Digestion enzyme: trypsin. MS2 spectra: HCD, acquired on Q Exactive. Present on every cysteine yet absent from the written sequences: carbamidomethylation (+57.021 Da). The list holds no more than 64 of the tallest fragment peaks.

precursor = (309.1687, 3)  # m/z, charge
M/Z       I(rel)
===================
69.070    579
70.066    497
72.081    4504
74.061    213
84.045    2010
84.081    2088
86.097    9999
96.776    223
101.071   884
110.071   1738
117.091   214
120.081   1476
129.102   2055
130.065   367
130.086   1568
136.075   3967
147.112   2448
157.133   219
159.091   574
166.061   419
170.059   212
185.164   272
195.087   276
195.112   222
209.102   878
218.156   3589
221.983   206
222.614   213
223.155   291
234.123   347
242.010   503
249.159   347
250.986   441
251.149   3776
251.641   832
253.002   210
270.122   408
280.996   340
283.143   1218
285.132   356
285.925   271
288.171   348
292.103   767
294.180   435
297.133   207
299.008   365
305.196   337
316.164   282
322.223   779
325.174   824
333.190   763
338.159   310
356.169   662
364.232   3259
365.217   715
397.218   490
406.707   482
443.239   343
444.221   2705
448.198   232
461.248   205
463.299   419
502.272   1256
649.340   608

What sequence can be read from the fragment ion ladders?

The precursor m/z of 309.1687 at charge 3+ translates to a neutral mass of 924.484 Da.

In the y series, reading runs from the C-terminus and begins at water plus a proton (19.018):
y1 147.112: +128.094 = K
y2 294.180: +147.068 = F
y3 365.217: +71.037 = A
y4 502.272: +137.055 = H
y5 649.340: +147.068 = F
End of the y ladder to MH+: 276.15 = tentatively L/I + Y, order unknown

Combined: (276.15 Da)FHAFK. These steps give only the mass of each gap.

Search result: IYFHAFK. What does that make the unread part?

276.15: IY, 276.147 by calculation
The whole peptide comes to 924.486 Da, against 924.484 measured.

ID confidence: 99%
Identified fragments:
ion	m/z
y1^2	74.061
imm K-NH3	84.081
imm L/I	86.097
imm H	110.071
imm F	120.081
y1-H2O	129.102
y1-NH3	130.086
imm Y	136.075
y1	147.112
a2	249.159
y4^2	251.641
y2	294.180
y5^2	325.174
internal FHA	356.169
y3	365.217
y6^2	406.707
internal YFH	448.198
y4	502.272
y5	649.340